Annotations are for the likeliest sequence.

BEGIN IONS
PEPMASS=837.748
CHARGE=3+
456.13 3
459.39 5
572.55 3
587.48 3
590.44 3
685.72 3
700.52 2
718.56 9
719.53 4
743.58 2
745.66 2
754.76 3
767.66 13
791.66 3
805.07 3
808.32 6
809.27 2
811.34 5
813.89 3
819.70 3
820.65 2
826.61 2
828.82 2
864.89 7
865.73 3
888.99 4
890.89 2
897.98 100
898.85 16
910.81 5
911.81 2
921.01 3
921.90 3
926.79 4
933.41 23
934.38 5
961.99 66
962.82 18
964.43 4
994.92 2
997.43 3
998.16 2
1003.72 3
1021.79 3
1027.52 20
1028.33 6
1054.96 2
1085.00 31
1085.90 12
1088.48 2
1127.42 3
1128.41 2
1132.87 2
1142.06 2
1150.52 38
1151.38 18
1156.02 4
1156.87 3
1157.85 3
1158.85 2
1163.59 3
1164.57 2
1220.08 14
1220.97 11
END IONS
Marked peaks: 718.56 (b7), 719.53 (b7 13C), 767.66 (y14(2+)), 933.41 (y17(2+)), 1085.00 (y20(2+)), 1150.52 (y21(2+))
Suggested sequence: VLMDMGAPYSNTVELVSFHSVSK
Estimated probability: 99%
Share of listed intensity explained: 21% | Bonds covered: 5 of 22 | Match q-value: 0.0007 | Protein match: Aminotransferase class I/classII large domain-containing protein (SELMODRAFT_145611, D8RBH6) | Location: 269-291 | Protein's organism: Selaginella moellendorffii | Precursor neutral mass: 2510.222 Da

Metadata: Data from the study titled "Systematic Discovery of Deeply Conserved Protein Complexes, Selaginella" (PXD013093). Sampled organism(s): Selaginella moellendorffii. Recorded for this sample: run type: fraction series; material: green tissue; extract: native protein extract, size exclusion chromatography; fraction: SEC fraction 20. Enzymatic digestion was performed using trypsin. Acquisition was done on Orbitrap Fusion Lumos. The fragment scans are low resolution (about ±0.5 m/z).